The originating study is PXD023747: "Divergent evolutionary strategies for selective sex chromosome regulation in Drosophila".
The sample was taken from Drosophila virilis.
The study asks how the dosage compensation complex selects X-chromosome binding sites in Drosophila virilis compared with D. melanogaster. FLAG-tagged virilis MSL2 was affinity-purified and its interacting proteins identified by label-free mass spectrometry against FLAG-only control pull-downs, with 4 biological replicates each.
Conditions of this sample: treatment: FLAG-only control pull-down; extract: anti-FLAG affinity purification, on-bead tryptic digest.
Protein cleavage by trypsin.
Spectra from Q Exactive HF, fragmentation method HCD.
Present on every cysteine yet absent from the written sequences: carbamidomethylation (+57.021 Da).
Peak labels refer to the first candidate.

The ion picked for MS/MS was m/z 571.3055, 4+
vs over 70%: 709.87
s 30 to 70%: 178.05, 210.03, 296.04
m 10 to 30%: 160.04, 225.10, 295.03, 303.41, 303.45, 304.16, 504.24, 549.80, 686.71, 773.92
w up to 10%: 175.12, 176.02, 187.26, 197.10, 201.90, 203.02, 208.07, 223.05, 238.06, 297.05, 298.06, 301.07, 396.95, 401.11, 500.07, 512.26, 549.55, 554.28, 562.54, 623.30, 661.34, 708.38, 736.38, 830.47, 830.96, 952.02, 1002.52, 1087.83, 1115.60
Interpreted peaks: 175.12 y1 +R, 304.16 y2 +E, 504.24 y4 +AE, 1002.52 y9, 661.34 y11++ +YR, 709.87 y12++ +P, 773.92 y13++ +K, 830.47 y14++ +L, 686.71 y18+++, 549.55 y19++++ +H, 225.10 b2 +SH, 623.30 b6, 736.38 b7 +L, 554.28 b10-NH3++, 197.10 a2, 708.38 a7
Leading candidate: SHGVNQLKPYRGLQSIAEER, probability 0.90
Modified residues: none; Calculated monoisotopic mass: 2281.1927 Da; Cleavages seen: 10 of 19; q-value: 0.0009; Protein match: Ribosomal protein L15 (Rpl15, Q0ZIV1); Protein positions: 86-105; Species: Drosophila virilis